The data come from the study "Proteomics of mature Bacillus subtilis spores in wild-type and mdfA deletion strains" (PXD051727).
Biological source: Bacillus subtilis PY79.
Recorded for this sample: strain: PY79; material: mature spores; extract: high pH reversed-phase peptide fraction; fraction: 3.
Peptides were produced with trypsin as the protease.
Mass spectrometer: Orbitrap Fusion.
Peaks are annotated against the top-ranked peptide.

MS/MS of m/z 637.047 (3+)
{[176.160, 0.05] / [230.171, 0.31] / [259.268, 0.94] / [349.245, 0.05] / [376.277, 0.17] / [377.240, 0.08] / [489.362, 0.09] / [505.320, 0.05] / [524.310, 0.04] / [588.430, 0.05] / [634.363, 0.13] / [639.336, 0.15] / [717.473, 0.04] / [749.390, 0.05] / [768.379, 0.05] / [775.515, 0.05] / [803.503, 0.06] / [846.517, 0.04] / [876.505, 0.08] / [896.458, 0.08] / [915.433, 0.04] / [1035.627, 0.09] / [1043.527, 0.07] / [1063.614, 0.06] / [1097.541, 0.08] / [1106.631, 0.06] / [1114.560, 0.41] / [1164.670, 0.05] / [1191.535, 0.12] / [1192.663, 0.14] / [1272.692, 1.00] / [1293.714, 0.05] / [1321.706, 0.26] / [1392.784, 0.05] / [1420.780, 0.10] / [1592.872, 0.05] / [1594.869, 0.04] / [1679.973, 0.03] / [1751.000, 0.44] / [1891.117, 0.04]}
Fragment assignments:
- 230.17: cleaved tag
- 376.28: y1
- 489.36: y2
- 588.43: y3
- 717.47: y4
- 775.52: a3
- 803.50: b3
- 846.52: y5
- 1035.63: a5
- 1063.61: b5
- 1106.63: y7
- 1164.67: a6
- 1192.66: b6
- 1293.71: a7
- 1321.71: b7
- 1392.78: a8
- 1420.78: b8
Peptide candidates:
#1 [TMT6plex]-EK[TMT6plex]SPYEEVLK[TMT6plex] 0.99
Formula: C79[13C]12H148N15[15N]3O25
Matched intensity: 29%
Bond coverage: 6 of 9
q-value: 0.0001
Source protein: Homoserine dehydrogenase (hom, P19582)
Residues: 172-181
Order not fixed by the main ion series: E1-S3, P4-Y5